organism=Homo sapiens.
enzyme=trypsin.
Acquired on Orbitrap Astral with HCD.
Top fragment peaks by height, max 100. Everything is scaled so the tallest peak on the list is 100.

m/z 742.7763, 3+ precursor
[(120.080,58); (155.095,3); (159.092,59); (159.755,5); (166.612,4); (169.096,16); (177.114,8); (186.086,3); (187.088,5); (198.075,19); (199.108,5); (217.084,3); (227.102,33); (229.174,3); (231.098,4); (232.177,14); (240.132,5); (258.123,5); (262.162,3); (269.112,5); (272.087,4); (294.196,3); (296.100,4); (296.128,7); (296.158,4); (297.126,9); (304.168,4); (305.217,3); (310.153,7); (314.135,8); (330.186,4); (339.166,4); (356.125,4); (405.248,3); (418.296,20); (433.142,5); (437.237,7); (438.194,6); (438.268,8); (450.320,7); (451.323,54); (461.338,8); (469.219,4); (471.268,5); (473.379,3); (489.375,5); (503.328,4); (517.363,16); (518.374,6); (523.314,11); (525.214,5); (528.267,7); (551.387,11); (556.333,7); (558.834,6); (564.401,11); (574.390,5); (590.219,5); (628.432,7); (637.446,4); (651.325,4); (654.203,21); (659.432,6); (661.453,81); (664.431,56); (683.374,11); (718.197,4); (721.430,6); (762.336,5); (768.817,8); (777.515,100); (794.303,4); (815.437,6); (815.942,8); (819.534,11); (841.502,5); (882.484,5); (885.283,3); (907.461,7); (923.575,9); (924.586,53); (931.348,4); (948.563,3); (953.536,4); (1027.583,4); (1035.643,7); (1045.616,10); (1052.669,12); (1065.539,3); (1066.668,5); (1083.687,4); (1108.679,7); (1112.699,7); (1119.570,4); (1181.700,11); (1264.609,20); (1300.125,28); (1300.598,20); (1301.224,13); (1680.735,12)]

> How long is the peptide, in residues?
Its length is 14 residues.

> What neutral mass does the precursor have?
Result 2225.307 Da; calc: (m/z − 1.00728) × 3.

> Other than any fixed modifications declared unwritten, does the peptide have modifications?
Yes. To be listed: a TMTpro tag on the N-terminus and a TMTpro tag on K14.

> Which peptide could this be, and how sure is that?
1) [TMTpro]-LVFIFWAPESAPLK[TMTpro]	very strong

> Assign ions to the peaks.
120.080 → immonium F
159.092 → immonium W
169.096 → int(AP)
199.108 → int(PE-CO)
227.102 → int(PE)
258.123 → int(WA)
314.135 → int(PES)
418.296 → b1+
451.323 → y1+
489.375 → a2+
517.363 → b2+
523.314 → y7++
558.834 → y8++
564.401 → y2+
661.453 → y3+
664.431 → b3+
777.515 → b4+
924.586 → b5+
948.563 → y6+
1045.616 → y7+
1181.700 → b7+

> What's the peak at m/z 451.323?
Ion y1+ is the peak at m/z 451.323: the last residue (K), charge 1+.

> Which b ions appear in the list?
b1, b2, b3, b4, b5 and b7.

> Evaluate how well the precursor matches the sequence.
Calculated m/z: 742.7776; error: -1.7 ppm.